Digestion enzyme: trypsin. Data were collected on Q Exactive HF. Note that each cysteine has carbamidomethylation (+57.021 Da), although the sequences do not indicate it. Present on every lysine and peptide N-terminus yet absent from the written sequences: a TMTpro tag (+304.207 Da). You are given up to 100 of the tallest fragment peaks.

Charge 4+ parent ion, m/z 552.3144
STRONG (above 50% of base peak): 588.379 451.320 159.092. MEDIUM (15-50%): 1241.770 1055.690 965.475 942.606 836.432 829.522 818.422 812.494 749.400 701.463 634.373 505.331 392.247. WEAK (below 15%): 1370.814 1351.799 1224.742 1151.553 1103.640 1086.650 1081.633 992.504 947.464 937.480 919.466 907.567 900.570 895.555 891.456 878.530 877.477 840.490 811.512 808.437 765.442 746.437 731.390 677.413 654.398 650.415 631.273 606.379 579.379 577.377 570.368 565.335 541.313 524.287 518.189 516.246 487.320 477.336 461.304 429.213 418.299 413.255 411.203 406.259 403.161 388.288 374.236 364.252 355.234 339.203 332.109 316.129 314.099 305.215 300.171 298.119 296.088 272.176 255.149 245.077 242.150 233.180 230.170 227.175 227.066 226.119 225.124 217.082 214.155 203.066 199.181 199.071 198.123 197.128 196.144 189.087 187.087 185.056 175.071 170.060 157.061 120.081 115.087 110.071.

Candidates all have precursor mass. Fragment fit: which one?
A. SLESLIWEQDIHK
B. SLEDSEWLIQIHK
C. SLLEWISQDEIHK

Final answer: B, SLEDSEWLIQIHK.

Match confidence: near certain
Assignments:
451.32 y1
588.38 y2
701.46 y3
829.52 y4
942.61 y5
1055.69 y6
1241.77 y7
1370.81 y8
392.25 b1
505.33 b2
634.37 b3
749.40 b4
836.43 b5
965.48 b6
1151.55 b7
570.37 y2-H2O
811.51 y4-H2O
812.49 y4-NH3
1224.74 y7-NH3
487.32 b2-H2O
731.39 b4-H2O
818.42 b5-H2O
947.46 b6-H2O
364.25 a1
477.34 a2
606.38 a3
808.44 a5
937.48 a6
175.07 internal-DS-CO
185.06 internal-DS-H2O
189.09 internal-SE-CO
199.07 internal-SE-H2O
199.18 internal-LI-CO
203.07 internal-DS
214.16 internal-IQ-CO
217.08 internal-SE
227.07 internal-ED-H2O
227.18 internal-LI
242.15 internal-IQ
245.08 internal-ED
272.18 internal-WL-CO
298.12 internal-EW-H2O
300.17 internal-WL
314.10 internal-EDS-H2O
316.13 internal-EW
332.11 internal-EDS
355.23 internal-LIQ
403.16 internal-SEW
411.20 internal-EWL-H2O
413.26 internal-WLI
429.21 internal-EWL
516.25 internal-SEWL
518.19 internal-DSEW
541.31 internal-WLIQ
110.07 imm H
159.09 imm W
305.22 intact tag